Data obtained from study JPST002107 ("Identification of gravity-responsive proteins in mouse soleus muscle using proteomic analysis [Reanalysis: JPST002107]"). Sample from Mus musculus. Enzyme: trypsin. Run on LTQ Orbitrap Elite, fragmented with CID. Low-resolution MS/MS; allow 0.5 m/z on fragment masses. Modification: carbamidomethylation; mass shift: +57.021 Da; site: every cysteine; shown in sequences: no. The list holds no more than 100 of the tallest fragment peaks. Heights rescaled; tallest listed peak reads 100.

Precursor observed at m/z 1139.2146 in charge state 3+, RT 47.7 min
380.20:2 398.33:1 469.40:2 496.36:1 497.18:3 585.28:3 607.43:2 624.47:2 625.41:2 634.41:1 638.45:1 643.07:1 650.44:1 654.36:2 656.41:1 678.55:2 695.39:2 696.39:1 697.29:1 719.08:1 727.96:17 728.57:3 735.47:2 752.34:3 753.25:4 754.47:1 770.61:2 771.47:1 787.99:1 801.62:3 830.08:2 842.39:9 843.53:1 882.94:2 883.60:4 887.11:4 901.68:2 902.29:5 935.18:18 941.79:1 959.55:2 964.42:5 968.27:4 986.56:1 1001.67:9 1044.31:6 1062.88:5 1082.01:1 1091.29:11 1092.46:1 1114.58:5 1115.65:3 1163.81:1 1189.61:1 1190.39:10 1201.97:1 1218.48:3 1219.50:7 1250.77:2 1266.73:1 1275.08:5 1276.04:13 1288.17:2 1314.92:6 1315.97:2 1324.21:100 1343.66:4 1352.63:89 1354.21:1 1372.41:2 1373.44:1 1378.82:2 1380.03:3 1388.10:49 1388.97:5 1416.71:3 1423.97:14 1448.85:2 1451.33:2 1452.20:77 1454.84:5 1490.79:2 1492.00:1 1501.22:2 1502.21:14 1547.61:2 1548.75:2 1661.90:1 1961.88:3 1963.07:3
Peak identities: none
Interpretation: no reliable match
Neutral mass: 3414.622 Da